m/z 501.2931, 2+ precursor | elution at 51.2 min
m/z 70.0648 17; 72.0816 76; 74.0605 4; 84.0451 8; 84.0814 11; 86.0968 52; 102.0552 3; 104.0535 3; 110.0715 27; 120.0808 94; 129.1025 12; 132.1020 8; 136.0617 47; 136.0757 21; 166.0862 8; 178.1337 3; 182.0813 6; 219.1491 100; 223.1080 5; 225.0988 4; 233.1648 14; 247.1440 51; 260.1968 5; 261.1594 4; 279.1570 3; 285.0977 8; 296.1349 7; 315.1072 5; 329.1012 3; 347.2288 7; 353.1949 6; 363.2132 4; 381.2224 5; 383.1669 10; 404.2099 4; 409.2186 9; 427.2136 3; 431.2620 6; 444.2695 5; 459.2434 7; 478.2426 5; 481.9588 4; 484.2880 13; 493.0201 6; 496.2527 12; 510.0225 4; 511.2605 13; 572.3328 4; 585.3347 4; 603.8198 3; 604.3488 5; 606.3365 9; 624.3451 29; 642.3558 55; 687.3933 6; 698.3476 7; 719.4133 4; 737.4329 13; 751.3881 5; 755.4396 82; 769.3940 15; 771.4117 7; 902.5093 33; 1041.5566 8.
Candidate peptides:
1. VFLGTHSKI	99%
Modified residues: none
Mass error: +1.1 ppm
Bonds covered: 8 of 8
Protein: Tubulin polyglutamylase TTLL5 (TTLL5, Q6EMB2)
Residues: 816-824
Organism: Homo sapiens
Neutral mass: 1000.572 Da
Annotated peaks: imm V at 72.0816 | imm T at 74.0605 | imm K-NH3 at 84.0814 | imm L/I at 86.0968 | imm H at 110.0715 | imm F at 120.0808 | y1 at 132.1020 | a2 at 219.1491 | int HS at 225.0988 | int FL-CO at 233.1648 | b2 at 247.1440 | y2 at 260.1968 | int FL at 261.1594 | int GTH at 296.1349 | y3 at 347.2288 | int HSK at 353.1949 | int GTHS at 383.1669 | int LGTH at 409.2186 | y4 at 484.2880 | y5 at 585.3347 | y6-H2O at 624.3451 | y6 at 642.3558 | y7-H2O at 737.4329 | y7 at 755.4396 | y8 at 902.5093

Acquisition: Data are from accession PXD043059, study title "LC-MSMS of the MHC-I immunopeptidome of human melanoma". Origin (species): Homo sapiens. Experimental condition: extract: MHC class I immunoprecipitated peptides. No enzymatic digestion preceded the measurement of these peptides. Spectra were acquired on orbitrap.